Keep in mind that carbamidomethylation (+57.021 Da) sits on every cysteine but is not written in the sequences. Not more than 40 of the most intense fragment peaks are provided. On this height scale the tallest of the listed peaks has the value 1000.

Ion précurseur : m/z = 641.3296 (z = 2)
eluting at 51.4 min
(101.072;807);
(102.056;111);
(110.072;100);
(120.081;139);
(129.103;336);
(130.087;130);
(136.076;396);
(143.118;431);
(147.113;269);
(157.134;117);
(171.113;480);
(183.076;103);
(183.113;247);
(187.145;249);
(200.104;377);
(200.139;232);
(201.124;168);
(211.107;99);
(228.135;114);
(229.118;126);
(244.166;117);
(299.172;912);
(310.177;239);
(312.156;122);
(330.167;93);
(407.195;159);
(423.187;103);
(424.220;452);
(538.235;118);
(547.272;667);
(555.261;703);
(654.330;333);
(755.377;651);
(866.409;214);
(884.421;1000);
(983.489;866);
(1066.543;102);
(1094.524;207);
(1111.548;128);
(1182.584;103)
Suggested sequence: VAQVETVMNYK
Reliability: 99%
Theoretical neutral mass: 1280.6435 Da
Cleavages seen: 10 of 10
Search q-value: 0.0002
Protein's organism: Segatella baroniae
Precursor neutral mass: 1280.645 Da
Order not shown by the fragments: none
Peak annotations: 147.11 y1, 310.18 y2, 424.22 y3, 555.26 y4, 654.33 y5, 755.38 y6, 884.42 y7, 983.49 y8, 1111.55 y9, 1182.58 y10, 171.11 b2, 299.17 b3, 129.10 y1-H2O, 130.09 y1-NH3, 407.20 y3-NH3, 538.24 y4-NH3, 866.41 y7-H2O, 1094.52 y9-NH3, 547.27 y9-H2O²⁺, 143.12 a2, 183.11 internal-TV-H2O, 200.10 internal-AQ, 200.14 internal-QV-CO, 201.12 internal-TV, 211.11 internal-VE-H2O, 228.14 internal-QV, 229.12 internal-VE, 312.16 internal-VET-H2O, 330.17 internal-VET, 101.07 imm(Q), 102.06 imm(E), 136.08 imm(Y)

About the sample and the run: Sampled organism(s): Segatella baroniae B14. Sample conditions: strain: B14; material: cells; medium: M2-B. The peptides result from digestion with trypsin. Fragmentation: HCD; instrument: Q Exactive HF.